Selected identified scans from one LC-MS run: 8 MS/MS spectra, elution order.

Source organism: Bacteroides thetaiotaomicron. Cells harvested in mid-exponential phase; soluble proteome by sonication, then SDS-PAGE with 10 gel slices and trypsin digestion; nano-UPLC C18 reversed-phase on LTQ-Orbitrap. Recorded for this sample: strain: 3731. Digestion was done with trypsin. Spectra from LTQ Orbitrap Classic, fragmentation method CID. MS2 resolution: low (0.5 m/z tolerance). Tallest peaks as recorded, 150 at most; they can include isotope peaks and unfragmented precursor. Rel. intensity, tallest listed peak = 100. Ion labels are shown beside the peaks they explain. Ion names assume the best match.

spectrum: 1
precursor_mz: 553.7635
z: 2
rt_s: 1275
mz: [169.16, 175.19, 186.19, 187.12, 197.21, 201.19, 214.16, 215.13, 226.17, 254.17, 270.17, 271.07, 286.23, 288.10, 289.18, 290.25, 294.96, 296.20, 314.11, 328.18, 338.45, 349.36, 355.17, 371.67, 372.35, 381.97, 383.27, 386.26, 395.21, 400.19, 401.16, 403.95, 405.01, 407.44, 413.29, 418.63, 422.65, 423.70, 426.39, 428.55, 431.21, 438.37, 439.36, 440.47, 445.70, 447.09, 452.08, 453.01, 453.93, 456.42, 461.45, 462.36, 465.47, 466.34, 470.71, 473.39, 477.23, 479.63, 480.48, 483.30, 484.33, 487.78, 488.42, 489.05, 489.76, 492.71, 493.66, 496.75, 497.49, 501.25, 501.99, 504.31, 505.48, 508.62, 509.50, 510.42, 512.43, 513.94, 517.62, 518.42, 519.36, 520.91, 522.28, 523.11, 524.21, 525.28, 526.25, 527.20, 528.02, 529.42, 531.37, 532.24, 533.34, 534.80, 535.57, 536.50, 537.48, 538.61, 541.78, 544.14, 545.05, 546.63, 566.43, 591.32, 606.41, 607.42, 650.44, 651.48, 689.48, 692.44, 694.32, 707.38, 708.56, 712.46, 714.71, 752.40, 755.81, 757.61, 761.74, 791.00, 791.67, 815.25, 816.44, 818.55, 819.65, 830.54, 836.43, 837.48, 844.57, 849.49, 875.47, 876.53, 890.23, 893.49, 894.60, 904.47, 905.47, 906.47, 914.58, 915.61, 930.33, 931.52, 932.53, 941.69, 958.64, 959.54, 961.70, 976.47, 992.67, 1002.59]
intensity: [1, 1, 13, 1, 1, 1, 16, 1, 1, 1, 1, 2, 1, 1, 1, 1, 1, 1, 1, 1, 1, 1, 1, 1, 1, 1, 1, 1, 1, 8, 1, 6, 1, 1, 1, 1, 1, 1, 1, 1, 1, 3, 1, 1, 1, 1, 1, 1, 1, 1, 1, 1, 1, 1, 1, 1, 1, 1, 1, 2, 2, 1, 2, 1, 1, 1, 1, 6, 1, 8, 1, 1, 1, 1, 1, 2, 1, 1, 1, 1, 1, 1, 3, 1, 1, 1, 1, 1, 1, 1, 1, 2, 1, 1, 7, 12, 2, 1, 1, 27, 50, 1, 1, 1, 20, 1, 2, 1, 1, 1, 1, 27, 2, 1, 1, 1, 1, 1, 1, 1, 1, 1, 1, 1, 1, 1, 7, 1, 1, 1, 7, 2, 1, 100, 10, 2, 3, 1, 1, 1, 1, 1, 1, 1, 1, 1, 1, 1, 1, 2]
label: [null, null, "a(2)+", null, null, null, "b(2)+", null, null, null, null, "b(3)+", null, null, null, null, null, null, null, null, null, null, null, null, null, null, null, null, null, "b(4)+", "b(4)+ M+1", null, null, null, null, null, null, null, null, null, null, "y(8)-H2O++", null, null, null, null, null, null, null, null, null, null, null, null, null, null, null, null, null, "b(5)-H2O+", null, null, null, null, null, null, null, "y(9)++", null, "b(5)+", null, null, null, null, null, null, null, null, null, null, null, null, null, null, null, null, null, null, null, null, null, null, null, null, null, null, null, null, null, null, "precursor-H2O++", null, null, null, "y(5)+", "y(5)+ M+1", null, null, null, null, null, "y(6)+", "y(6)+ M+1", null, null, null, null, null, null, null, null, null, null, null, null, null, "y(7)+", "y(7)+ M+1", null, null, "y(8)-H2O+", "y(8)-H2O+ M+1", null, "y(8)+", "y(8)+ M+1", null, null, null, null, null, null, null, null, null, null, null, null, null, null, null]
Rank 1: NVGETPNGYR (near certain)
Calculated mass: 1105.5152 Da
Source protein: AraC family transcriptional regulator (BatF92_31980, A0A0P0F2J8)
Observed mass: 1105.512 Da
Order not shown by the fragments: P6-R10

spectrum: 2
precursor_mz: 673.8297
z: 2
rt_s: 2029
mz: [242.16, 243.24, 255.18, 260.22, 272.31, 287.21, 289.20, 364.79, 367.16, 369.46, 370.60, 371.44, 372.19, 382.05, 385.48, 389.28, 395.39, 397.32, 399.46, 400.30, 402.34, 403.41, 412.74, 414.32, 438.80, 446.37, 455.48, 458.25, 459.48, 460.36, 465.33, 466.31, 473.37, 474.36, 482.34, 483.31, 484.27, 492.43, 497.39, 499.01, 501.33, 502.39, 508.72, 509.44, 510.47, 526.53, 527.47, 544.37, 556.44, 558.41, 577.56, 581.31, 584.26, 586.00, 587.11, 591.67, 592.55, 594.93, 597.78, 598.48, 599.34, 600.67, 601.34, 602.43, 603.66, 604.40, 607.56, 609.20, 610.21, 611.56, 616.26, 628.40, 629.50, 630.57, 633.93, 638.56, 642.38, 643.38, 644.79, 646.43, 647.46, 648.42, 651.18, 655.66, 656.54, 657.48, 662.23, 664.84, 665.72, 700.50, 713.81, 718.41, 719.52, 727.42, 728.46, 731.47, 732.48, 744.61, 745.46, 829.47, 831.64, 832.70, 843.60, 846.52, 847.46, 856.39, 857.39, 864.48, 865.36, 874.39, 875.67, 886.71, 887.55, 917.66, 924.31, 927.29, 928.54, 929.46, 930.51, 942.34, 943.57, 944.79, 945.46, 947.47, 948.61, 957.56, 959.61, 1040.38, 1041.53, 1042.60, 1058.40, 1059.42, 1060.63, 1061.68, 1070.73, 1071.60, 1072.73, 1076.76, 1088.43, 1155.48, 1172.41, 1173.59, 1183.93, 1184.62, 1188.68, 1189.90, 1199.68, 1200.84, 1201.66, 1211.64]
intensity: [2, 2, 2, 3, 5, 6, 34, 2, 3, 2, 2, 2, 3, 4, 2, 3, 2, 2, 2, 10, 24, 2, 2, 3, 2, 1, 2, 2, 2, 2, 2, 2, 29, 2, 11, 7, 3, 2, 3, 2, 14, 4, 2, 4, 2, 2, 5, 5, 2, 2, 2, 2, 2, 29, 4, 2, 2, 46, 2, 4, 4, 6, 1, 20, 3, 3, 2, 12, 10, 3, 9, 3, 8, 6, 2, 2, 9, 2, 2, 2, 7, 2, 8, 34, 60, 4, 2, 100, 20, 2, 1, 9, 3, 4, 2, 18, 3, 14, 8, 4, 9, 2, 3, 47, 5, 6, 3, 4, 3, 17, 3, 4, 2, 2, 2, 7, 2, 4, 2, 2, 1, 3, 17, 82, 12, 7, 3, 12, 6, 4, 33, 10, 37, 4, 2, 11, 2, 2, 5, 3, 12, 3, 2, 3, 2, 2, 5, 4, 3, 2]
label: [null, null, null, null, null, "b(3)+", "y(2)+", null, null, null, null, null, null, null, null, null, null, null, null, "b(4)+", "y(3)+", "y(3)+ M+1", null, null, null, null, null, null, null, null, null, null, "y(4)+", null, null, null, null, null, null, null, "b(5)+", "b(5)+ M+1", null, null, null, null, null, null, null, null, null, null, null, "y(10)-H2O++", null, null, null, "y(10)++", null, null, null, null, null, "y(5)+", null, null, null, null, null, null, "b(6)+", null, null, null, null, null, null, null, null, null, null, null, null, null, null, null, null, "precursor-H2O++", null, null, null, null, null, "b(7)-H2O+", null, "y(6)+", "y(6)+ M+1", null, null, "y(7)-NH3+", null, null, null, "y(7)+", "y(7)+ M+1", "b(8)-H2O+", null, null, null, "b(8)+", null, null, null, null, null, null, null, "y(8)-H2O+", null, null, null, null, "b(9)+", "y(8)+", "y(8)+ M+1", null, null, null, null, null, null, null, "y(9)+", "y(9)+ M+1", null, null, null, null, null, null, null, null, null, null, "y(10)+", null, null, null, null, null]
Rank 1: SAQLTDEEALNR (near certain)
Calculated mass: 1345.6474 Da
Source protein: Regulatory protein RecX (recX, A0AB38U879)
Observed mass: 1345.645 Da
Order not shown by the fragments: S1-A2, N11-R12

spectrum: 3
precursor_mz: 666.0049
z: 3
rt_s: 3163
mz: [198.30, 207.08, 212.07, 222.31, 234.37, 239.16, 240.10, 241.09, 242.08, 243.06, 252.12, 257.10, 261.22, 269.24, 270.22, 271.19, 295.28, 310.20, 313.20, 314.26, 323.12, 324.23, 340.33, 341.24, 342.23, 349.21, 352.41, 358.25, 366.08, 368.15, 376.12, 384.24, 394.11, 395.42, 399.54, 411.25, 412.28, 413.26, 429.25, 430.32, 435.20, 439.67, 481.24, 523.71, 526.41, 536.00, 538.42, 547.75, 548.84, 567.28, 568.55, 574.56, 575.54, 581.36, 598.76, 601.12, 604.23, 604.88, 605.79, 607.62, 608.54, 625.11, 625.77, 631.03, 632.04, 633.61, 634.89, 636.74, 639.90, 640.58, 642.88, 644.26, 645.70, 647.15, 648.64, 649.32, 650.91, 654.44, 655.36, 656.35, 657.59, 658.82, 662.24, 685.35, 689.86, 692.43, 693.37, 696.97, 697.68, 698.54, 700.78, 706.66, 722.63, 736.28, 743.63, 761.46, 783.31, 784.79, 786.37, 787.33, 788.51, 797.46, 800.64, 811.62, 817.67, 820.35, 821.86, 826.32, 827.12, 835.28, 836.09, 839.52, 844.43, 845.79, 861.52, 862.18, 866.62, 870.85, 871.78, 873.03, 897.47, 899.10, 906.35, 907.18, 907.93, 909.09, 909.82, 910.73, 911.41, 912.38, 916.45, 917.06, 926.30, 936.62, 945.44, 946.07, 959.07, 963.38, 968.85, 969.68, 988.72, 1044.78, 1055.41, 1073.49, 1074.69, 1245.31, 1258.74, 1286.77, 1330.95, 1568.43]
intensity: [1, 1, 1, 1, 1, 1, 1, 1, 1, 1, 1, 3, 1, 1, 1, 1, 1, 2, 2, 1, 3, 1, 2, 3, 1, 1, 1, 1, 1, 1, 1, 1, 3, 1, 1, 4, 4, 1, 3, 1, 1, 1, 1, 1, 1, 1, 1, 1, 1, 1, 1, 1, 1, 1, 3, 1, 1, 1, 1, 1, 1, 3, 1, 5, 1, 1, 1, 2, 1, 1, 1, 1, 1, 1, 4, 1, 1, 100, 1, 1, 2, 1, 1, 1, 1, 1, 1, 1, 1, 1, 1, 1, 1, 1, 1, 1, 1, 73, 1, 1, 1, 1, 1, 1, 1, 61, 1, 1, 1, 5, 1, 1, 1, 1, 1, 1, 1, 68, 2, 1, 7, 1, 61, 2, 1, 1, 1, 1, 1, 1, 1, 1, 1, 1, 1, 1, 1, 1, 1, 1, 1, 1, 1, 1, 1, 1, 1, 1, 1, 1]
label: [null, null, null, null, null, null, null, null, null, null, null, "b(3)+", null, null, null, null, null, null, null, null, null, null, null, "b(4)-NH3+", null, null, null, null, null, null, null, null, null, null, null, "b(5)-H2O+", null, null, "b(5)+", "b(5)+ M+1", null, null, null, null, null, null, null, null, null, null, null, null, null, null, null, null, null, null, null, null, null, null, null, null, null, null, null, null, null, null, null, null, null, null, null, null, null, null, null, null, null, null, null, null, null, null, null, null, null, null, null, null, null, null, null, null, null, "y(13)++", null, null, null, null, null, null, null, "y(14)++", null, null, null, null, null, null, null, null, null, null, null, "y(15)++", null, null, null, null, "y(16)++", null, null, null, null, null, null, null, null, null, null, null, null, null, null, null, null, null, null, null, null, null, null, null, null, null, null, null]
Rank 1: ANATAPAINVFETEKEYK (very likely)
Calculated mass: 1994.9949 Da
Observed mass: 1994.993 Da
Order not shown by the fragments: A1-N2, P6-K18

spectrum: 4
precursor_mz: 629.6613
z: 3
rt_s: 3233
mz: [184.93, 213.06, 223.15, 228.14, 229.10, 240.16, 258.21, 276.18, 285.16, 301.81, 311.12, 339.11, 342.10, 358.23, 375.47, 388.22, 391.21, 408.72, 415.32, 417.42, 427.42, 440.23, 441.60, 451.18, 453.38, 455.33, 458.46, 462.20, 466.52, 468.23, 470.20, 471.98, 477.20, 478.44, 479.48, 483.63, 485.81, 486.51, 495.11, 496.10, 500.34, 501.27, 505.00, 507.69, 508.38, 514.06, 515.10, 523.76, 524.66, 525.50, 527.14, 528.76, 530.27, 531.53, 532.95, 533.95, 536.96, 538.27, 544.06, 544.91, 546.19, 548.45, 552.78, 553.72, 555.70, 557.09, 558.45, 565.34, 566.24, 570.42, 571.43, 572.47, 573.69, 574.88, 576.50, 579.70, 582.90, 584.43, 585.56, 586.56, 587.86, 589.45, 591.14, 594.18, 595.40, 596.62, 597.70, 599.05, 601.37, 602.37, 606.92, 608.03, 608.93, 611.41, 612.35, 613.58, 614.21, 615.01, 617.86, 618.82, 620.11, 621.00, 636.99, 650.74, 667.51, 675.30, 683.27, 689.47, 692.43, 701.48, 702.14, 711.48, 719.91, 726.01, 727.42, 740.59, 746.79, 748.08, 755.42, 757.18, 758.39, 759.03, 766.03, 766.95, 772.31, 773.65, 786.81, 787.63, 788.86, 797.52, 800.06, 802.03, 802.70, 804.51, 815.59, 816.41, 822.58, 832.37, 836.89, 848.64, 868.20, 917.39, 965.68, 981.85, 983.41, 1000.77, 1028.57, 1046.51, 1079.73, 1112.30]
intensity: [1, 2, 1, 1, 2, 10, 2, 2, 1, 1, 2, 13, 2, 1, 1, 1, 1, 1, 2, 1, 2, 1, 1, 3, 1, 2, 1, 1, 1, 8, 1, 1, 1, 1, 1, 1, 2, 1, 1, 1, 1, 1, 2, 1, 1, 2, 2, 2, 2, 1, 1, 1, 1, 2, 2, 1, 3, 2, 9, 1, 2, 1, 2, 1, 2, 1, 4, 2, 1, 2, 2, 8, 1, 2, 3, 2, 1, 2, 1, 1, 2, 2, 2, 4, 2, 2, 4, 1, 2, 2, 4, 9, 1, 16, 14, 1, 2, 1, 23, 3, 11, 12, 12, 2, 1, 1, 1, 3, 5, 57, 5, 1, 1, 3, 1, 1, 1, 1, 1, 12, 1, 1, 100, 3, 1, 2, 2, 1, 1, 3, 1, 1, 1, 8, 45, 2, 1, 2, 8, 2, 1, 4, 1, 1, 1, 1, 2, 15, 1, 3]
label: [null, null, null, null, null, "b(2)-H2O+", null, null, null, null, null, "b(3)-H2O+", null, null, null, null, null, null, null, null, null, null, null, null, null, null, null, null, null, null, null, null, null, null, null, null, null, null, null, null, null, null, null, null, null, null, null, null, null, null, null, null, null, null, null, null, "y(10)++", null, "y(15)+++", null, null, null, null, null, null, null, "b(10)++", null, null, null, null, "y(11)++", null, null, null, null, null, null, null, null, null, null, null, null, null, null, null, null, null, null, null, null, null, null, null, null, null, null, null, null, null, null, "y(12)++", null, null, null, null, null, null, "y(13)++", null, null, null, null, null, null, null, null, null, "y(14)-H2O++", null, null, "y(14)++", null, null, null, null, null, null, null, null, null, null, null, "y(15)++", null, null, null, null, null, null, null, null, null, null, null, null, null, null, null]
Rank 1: EQVEEEATAQGIVDKIK (near certain)
Calculated mass: 1885.9633 Da
Observed mass: 1885.962 Da
Order not shown by the fragments: E1-Q2, T8-Q10, G11-K17

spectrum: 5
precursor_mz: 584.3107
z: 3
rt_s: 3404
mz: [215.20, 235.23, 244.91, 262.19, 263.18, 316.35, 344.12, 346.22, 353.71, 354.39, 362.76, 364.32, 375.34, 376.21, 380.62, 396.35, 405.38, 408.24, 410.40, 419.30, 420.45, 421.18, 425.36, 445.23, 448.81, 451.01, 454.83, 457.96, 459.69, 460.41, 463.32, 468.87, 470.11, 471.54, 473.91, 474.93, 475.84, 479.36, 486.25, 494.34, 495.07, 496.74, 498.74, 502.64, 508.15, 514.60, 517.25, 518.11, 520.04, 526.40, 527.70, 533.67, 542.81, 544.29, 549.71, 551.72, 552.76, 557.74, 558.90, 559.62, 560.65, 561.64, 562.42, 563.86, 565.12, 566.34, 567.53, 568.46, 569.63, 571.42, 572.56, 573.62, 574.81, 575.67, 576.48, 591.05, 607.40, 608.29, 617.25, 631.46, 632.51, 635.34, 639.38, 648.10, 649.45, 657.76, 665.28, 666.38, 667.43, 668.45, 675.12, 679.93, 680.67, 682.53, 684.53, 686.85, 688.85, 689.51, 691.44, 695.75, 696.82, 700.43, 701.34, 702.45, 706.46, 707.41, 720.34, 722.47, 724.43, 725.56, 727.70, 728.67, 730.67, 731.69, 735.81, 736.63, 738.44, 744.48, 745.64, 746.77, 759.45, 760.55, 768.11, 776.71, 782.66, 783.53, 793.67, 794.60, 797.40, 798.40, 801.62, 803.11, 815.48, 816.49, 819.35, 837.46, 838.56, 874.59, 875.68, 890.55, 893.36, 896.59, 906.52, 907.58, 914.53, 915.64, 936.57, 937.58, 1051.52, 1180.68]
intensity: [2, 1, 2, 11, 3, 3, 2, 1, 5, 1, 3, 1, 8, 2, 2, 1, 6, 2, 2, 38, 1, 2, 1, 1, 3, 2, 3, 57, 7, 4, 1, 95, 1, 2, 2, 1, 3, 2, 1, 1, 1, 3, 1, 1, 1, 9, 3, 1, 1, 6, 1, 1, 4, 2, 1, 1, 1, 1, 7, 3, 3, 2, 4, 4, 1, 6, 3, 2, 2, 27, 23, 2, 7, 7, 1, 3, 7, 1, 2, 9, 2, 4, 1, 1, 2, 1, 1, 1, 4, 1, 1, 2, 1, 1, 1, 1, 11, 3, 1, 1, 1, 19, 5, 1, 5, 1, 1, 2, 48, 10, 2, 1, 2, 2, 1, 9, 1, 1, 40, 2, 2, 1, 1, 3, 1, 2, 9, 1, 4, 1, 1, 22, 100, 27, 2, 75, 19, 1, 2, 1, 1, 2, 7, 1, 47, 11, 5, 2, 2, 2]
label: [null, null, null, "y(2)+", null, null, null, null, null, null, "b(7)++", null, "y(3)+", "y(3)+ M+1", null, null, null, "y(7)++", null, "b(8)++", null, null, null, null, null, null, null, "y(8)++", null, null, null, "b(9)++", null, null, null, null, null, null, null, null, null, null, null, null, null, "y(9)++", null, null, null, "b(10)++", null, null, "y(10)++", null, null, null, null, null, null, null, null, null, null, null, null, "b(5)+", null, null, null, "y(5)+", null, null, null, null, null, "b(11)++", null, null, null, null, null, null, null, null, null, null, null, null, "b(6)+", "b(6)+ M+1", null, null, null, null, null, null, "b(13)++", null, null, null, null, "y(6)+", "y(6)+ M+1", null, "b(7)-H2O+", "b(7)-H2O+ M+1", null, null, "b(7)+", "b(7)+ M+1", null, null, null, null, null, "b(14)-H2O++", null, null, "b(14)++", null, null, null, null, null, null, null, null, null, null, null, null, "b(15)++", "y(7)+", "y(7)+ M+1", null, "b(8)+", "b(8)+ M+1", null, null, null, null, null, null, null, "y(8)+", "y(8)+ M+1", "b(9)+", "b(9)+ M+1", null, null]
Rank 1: HLIDSTGIVDEPVLDK (near certain)
Calculated mass: 1749.9149 Da
Source protein: Uncharacterized protein (BatF92_15120, A0A0P0FN95)
Observed mass: 1749.910 Da
Order not shown by the fragments: H1-S5, P12-V13

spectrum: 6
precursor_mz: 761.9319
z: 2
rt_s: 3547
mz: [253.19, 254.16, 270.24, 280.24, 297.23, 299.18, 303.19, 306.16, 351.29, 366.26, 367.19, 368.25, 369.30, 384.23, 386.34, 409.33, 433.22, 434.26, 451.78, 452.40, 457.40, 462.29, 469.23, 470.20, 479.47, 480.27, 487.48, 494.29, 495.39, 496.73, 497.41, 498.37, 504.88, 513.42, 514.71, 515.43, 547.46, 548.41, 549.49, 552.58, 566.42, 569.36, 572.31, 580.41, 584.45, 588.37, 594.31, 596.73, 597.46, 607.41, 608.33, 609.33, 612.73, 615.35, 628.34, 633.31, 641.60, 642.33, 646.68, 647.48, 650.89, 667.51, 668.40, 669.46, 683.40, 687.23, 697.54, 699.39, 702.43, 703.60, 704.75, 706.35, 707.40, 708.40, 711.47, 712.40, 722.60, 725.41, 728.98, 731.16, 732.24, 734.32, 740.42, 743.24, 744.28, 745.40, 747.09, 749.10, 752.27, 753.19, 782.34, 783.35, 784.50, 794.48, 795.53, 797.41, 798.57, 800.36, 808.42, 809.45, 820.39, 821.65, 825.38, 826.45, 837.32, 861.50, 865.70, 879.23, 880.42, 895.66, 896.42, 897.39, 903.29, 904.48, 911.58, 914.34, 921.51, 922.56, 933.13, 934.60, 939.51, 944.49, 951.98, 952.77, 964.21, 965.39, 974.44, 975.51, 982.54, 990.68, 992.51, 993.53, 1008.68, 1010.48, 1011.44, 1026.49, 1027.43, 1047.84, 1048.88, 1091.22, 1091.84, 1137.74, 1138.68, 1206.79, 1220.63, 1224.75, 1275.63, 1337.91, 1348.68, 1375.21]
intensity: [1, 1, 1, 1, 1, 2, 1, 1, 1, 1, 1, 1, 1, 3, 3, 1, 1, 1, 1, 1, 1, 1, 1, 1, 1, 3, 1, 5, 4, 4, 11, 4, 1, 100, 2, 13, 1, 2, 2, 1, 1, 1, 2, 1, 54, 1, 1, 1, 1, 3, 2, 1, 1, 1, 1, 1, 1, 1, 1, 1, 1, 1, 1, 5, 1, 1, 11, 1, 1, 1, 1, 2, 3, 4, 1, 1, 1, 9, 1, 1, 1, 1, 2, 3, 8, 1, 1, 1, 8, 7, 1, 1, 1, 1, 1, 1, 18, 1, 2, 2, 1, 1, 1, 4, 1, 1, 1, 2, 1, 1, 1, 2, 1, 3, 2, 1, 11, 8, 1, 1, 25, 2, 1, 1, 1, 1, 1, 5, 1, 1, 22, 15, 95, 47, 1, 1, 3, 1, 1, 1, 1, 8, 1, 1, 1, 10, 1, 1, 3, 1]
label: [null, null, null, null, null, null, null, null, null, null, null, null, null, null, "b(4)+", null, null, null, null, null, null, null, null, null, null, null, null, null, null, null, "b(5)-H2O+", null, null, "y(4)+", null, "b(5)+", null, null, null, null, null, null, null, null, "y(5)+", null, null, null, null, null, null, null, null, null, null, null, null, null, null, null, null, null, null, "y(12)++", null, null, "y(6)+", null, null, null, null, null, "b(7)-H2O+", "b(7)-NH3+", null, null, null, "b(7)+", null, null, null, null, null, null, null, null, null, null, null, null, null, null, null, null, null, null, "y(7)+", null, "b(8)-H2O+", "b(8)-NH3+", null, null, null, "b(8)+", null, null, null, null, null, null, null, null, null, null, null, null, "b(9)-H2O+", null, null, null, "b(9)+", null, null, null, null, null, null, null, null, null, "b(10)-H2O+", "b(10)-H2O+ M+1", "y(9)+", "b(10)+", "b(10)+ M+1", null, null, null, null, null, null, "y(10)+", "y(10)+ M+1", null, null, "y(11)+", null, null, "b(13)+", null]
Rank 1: ANLSEPITLAPLQR (near certain)
Calculated mass: 1521.8515 Da
Source protein: Deoxyuridine 5'-triphosphate nucleotidohydrolase (dut, Q8A245)
Observed mass: 1521.849 Da
Order not shown by the fragments: A1-N2, P6-I7, P11-Q13

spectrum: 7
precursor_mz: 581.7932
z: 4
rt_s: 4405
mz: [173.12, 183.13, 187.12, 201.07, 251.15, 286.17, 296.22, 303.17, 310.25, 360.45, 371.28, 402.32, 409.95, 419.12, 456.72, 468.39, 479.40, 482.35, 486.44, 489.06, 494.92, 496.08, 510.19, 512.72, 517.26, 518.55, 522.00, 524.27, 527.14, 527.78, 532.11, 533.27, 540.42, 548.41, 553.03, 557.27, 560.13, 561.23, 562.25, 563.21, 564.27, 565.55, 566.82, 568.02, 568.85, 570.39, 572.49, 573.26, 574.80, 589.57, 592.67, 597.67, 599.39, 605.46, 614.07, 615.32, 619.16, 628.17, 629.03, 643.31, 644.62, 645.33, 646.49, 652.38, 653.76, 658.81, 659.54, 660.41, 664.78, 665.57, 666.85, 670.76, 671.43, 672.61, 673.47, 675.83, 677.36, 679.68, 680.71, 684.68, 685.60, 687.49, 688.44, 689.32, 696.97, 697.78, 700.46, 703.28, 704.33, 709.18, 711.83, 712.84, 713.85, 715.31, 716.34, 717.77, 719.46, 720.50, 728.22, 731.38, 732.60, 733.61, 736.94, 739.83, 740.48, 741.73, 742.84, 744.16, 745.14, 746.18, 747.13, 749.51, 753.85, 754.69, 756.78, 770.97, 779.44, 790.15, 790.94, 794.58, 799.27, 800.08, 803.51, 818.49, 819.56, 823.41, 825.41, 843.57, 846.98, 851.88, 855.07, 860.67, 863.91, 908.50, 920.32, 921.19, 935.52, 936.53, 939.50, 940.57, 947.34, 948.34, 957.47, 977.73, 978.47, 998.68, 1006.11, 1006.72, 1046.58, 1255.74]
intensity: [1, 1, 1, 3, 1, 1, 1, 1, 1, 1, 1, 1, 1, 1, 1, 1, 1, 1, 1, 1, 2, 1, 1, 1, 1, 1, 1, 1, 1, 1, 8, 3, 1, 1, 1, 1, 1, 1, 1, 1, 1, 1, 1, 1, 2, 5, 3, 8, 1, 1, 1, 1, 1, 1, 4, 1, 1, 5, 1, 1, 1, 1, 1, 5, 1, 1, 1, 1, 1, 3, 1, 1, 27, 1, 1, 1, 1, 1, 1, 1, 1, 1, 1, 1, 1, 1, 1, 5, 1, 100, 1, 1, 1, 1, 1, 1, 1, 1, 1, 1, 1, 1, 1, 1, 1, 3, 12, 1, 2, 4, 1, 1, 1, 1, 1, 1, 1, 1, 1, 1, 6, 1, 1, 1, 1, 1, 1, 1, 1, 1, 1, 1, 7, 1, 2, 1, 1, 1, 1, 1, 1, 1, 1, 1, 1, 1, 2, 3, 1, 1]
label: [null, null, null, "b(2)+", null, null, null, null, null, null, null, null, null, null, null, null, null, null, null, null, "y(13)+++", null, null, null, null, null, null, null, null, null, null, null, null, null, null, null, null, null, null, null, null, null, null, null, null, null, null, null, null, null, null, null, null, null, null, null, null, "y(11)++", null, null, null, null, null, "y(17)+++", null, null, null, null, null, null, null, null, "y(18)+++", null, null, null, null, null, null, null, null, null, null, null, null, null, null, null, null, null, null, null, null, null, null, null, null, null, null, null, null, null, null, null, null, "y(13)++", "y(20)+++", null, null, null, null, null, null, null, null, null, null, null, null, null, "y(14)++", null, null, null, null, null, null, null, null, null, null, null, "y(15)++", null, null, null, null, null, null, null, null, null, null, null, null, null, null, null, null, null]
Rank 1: VTIGDIEDNIAHVEVNGTHYK (near certain)
Calculated mass: 2323.1444 Da
Observed mass: 2323.144 Da
Order not shown by the fragments: D5-I6, N9-I10, A11-K21

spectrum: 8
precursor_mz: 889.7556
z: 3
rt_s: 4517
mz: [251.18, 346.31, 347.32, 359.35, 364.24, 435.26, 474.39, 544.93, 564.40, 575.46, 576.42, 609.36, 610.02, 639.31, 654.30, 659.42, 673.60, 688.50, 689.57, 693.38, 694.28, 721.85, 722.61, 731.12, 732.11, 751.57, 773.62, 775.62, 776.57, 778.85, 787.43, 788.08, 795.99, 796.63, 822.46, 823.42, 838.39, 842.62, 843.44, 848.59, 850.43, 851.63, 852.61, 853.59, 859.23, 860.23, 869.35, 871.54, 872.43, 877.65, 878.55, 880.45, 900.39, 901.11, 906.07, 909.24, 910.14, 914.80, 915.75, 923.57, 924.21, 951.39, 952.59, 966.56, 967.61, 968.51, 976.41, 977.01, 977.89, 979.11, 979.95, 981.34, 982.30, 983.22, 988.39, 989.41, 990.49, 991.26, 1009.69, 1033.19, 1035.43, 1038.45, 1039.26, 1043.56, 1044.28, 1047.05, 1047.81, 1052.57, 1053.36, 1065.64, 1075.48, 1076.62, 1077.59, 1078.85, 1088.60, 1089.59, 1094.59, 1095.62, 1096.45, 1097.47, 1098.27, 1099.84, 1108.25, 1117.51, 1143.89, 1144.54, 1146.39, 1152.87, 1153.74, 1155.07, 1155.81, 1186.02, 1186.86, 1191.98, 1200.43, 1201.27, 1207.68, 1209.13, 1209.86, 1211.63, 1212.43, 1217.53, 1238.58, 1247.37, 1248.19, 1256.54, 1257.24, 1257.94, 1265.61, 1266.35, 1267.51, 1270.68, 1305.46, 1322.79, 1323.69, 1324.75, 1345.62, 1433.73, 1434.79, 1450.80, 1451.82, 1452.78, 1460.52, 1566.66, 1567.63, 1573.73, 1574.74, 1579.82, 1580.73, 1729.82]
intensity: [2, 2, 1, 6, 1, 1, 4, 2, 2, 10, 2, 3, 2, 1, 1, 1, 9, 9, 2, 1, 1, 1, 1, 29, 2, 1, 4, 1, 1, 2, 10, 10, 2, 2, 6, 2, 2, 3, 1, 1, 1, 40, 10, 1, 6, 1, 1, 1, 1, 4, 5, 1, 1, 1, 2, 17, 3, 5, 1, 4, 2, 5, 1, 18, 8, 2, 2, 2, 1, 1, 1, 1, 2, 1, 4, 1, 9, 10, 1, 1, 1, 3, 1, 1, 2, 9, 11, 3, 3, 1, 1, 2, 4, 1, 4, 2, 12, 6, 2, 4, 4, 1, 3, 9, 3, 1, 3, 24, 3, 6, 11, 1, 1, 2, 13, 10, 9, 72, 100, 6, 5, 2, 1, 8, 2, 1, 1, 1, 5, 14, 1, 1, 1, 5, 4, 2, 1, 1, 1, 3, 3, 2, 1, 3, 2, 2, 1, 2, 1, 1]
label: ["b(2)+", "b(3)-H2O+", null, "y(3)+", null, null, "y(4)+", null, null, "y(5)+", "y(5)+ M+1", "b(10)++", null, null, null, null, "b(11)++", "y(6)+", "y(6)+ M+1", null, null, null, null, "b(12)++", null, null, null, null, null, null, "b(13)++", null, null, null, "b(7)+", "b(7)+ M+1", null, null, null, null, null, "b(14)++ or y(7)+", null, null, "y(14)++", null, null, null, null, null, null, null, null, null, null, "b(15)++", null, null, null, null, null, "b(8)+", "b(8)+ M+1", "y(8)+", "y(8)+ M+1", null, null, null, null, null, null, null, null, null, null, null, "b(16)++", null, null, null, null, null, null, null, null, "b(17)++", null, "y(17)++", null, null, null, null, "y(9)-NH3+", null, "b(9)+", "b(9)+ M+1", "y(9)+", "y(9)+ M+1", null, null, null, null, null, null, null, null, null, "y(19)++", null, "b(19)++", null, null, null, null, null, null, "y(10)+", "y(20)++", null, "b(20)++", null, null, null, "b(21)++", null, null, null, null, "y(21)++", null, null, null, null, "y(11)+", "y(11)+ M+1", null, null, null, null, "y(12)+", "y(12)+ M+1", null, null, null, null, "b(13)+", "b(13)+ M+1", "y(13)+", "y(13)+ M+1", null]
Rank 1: HILAEEEEHEQDLQDYLTDIAR (near certain)
Calculated mass: 2666.2460 Da
Source protein: Ferritin (BatF92_03190, A0A0P0EWR5)
Observed mass: 2666.245 Da
Order not shown by the fragments: A4-E5